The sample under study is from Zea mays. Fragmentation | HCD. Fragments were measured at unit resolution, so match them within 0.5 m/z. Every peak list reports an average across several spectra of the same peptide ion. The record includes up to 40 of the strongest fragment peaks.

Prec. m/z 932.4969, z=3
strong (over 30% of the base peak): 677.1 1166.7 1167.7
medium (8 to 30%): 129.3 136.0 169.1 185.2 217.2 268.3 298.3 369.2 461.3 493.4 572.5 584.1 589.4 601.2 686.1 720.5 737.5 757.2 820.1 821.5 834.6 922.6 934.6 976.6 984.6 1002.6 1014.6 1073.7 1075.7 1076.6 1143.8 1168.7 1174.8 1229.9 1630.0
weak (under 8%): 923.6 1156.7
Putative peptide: AAPVTAPRPDVPLGSTVPFTTMQGAVSK
Reliability: strong
Could also be: none
Share of listed intensity explained: 55%; Stretches of unproven order: A1-V4, T5-D10, P12-V17, P18-F19, G24-K28
Peak annotations: {"y2-NH3": 217.2, "y5": 461.3, "b6-H2O": 493.4, "y6-NH3": 572.5, "y11²⁺": 584.1, "y6": 589.4, "y7": 720.5, "b16-H2O²⁺": 757.2, "y24³⁺": 820.1, "y8": 821.5, "y9": 922.6, "y9+i": 923.6, "b10": 976.6, "b11": 1075.7, "b11+i": 1076.6, "y11": 1166.7, "y11+i": 1167.7, "b17": 1630.0}